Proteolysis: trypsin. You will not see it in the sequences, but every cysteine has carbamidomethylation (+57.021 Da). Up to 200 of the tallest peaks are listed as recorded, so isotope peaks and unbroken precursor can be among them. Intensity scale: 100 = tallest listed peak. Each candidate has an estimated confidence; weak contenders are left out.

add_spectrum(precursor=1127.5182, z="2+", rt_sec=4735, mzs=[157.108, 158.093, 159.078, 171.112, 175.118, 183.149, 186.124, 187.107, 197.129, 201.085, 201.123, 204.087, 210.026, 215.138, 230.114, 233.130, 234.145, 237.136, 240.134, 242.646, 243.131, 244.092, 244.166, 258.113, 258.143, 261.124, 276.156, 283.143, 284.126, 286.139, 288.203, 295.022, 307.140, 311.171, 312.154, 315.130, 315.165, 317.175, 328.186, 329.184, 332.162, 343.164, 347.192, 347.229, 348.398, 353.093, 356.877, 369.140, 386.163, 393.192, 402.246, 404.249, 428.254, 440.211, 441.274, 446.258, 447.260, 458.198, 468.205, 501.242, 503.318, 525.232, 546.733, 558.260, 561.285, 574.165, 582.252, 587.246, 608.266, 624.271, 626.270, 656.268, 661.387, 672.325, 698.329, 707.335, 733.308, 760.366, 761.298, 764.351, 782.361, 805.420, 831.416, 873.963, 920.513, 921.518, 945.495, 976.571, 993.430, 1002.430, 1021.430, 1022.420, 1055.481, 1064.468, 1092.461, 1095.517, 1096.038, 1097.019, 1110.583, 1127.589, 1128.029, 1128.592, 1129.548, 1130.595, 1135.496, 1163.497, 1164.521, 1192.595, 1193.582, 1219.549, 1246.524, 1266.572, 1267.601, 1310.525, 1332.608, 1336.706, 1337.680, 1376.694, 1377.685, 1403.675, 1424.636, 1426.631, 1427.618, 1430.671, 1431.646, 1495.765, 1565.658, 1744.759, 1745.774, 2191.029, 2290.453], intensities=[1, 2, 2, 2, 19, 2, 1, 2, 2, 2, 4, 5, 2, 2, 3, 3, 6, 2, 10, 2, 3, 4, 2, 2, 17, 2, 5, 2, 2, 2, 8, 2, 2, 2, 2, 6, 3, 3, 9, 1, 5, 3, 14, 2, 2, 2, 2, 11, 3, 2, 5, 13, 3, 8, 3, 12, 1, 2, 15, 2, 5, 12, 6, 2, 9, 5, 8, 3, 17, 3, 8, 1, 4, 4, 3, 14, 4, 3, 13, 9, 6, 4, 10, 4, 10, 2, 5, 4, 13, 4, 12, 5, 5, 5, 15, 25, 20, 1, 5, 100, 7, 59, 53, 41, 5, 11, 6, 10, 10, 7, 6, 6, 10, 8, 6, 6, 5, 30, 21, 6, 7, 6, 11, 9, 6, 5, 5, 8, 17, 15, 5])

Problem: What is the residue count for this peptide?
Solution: 21 amino acid residues.

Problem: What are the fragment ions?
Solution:
m/z 159.078: a2
m/z 258.143: y2-H2O
m/z 276.156: y2
m/z 329.184: y3-H2O
m/z 347.192: y3
m/z 428.254: y4-H2O
m/z 446.258: y4
m/z 447.260: y4 isotope
m/z 458.198: b4
m/z 546.733: b10 2+
m/z 561.285: y5
m/z 582.252: b11 2+
m/z 587.246: b5
m/z 656.268: b6-H2O
m/z 672.325: y6-NH3
m/z 733.308: a7
m/z 761.298: b7
m/z 782.361: y15-NH3 2+
m/z 831.416: y8
m/z 993.430: a9
m/z 1021.430: b9
m/z 1064.468: a10
m/z 1092.461: b10
m/z 1095.517: precursor-CH4SO 2+
m/z 1135.496: a11
m/z 1163.497: b11
m/z 1246.524: b12-CH4SO
m/z 1310.525: b12
m/z 1565.658: b15

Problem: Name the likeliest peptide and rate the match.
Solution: ADRDESSPYAAM[+15.9949]LAAQDVAEK
Confidence: 0.99